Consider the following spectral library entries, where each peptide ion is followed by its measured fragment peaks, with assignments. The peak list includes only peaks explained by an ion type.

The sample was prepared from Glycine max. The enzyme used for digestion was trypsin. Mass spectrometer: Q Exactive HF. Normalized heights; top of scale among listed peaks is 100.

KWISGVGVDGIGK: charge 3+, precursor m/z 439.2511
101.108; 3% a1
129.102; 100% y1-H2O
130.086; 9% y1-NH3
143.118; 10% internal-GI-CO
147.113; 16% y1
157.097; 20% internal-GV
159.091; 7% W immonium
171.113; 4% internal-GI
173.129; 34% internal-IS-CO
186.124; 17% y2-H2O
187.107; 5% y2-NH3
201.123; 5% internal-IS
204.134; 70% y2
240.135; 5% internal-ISG-H2O
258.144; 10% internal-ISG
272.125; 7% internal-GVD
272.176; 4% internal-WI-CO
286.140; 6% internal-DGI
298.154; 4% b2-NH3
299.208; 3% y3-H2O
300.170; 3% internal-WI
301.151; 4% internal-SGVG
317.219; 9% y3
329.145; 11% internal-GVDG
343.161; 5% internal-DGIG
357.212; 3% y4-NH3
374.240; 34% y4
428.265; 4% b3
471.255; 8% y5-H2O
489.267; 64% y5
497.287; 3% b4-H2O
544.326; 8% a5
554.309; 9% b5-H2O
572.319; 53% b5
588.334; 9% y6
627.345; 4% y7-H2O
645.356; 44% y7
671.389; 6% b6
710.395; 4% b7-H2O
728.407; 13% b7
Reliability: firm